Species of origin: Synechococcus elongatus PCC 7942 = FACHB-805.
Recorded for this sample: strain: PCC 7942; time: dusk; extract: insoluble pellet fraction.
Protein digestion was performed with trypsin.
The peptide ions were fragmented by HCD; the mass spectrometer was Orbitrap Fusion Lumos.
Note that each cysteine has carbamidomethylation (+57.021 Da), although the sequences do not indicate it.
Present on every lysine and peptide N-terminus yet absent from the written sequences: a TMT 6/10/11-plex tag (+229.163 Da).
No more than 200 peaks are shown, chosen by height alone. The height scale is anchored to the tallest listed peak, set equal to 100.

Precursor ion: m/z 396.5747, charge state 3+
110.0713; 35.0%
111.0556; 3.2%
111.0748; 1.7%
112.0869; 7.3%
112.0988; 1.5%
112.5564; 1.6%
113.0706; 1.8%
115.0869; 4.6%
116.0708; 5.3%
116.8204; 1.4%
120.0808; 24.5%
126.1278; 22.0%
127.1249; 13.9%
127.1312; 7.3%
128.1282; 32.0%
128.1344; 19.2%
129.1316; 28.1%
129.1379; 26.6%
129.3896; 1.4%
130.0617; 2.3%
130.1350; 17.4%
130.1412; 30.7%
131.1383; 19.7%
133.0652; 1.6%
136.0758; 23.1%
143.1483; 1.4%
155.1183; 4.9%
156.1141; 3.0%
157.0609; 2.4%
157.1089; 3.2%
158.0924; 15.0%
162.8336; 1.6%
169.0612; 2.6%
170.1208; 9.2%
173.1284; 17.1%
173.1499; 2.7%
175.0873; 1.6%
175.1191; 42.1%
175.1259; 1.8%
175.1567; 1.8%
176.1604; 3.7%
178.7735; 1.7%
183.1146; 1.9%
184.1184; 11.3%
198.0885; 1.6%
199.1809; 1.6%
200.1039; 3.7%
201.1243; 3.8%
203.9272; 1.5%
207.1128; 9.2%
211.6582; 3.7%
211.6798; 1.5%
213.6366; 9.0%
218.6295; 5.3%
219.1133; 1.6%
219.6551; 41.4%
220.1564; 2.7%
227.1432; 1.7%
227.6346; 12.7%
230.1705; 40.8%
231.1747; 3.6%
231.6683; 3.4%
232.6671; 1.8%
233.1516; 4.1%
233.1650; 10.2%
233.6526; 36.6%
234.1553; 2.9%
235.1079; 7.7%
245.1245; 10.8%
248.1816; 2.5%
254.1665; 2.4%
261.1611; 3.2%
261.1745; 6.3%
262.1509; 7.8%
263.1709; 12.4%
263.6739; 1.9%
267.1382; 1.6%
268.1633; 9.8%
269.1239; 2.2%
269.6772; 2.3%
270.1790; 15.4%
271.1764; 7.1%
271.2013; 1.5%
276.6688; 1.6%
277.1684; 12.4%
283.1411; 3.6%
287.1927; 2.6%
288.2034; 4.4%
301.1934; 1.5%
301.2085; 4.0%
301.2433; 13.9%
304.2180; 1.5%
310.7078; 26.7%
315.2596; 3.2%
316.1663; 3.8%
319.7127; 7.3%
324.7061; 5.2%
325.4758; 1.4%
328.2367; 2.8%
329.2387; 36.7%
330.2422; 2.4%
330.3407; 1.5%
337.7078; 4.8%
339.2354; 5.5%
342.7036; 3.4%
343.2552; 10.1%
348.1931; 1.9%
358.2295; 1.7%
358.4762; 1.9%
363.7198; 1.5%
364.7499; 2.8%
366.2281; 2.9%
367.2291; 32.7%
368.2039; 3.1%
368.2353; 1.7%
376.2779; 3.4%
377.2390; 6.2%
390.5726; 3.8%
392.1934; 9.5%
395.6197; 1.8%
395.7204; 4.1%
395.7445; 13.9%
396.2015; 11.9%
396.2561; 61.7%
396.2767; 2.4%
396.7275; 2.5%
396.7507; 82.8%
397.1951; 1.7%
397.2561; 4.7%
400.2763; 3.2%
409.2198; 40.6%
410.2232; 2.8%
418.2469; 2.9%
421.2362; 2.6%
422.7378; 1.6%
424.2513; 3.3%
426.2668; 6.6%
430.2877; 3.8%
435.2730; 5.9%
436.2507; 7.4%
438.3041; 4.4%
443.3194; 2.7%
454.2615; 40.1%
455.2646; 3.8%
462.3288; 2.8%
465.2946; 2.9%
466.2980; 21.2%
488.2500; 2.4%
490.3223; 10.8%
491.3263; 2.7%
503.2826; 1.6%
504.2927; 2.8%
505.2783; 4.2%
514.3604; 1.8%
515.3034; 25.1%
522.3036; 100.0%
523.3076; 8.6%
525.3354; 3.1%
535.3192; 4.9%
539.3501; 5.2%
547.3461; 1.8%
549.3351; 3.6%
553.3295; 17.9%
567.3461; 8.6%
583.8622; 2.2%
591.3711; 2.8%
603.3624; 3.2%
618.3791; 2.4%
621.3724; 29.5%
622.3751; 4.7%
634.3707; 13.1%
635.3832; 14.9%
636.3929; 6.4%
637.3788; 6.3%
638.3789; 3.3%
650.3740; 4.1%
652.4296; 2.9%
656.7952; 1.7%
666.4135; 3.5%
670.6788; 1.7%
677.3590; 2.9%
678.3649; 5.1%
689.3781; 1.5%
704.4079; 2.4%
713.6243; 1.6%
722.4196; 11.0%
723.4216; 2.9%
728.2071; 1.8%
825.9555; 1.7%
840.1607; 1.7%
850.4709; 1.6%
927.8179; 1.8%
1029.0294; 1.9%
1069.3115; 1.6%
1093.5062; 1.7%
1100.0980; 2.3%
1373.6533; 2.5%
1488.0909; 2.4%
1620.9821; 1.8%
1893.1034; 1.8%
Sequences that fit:
1. VHSLLFSR (0.99)
Modified residues: only the fixed ones; Calculated mass: 1186.7025 Da; Precursor mass error: -0.2 ppm; Intensity explained: 50%; Bond coverage: 7 of 7; Source protein: PKHD-type hydroxylase Synpcc7942_0015 (Synpcc7942_0015, Q31SC2); Residues: 79-86; Species: Synechococcus elongatus
Assigned peaks: 522.3036 is y4, 175.1191 is y1, 230.1705 is tag ion, 409.2198 is y3, 329.2387 is b1, 233.6526 is b2(2+), 110.0713 is imm(H), 128.1282 is reporter, 130.1412 is reporter, 129.1316 is reporter, 129.1379 is reporter, 120.0808 is imm(F), 126.1278 is reporter, 466.2980 is b2, 131.1383 is reporter, 128.1344 is reporter, 553.3295 is b3, 130.1350 is reporter, 173.1284 is int SL-CO, 158.0924 is y1-NH3, 635.3832 is y5, 127.1249 is reporter, 301.2433 is a1, 277.1684 is b3(2+), 722.4196 is y6, 245.1245 is y2-NH3, 233.1650 is int LF-CO, 268.1633 is b3-H2O(2+), 392.1934 is y3-NH3, 207.1128 is int FS-CO, 523.3076 is y4 13C, 262.1509 is y2, 235.1079 is int FS, 112.0869 is imm(R-NH3), 127.1312 is reporter, 636.3929 is y5 13C, 324.7061 is b4-H2O(2+), 535.3192 is b3-H2O, 438.3041 is a2, 505.2783 is y4-NH3, 201.1243 is int SL, 390.5726 is precursor-H2O(3+), 231.1747 is tag ion 13C, 666.4135 is b4, 157.1089 is y1-H2O, 261.1611 is int LF, 525.3354 is a3, 234.1553 is b2(2+) 13C, 723.4216 is y6 13C, 410.2232 is y3 13C, 504.2927 is y4-H2O, 421.2362 is y7-H2O(2+), 330.2422 is b1 13C, 704.4079 is y6-H2O, 348.1931 is int LFS, 183.1146 is int SL-H2O, 111.0748 is imm(H) 13C